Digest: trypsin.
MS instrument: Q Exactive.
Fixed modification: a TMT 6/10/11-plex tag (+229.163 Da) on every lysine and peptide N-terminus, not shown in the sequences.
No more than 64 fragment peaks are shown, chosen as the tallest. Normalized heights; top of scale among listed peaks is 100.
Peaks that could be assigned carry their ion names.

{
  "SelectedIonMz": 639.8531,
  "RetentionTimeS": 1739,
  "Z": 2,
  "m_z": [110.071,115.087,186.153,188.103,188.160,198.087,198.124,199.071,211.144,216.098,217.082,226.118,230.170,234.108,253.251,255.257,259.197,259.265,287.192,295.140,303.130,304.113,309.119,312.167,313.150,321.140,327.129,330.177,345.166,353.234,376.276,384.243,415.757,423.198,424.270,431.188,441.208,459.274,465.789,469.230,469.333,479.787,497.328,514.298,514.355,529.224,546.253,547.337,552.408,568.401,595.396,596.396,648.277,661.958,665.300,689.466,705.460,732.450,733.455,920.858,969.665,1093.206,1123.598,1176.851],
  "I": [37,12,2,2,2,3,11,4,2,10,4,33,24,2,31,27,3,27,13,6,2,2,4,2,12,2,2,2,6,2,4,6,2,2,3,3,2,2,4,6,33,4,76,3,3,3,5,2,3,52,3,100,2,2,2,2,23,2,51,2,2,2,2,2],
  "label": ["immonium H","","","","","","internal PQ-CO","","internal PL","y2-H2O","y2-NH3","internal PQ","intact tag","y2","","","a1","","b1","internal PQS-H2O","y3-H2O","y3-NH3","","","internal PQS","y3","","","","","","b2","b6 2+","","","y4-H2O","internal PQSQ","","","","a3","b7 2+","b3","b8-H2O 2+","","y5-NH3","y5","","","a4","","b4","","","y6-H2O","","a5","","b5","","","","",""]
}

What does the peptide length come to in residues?
Its length is 10 residues.

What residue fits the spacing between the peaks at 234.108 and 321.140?
The spacing comes out at 87.032. That corresponds to serine (S), residue mass 87.032.

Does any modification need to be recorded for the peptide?
No modifications to list.

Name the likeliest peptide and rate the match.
{"GPLVHPQSQS": "99%"}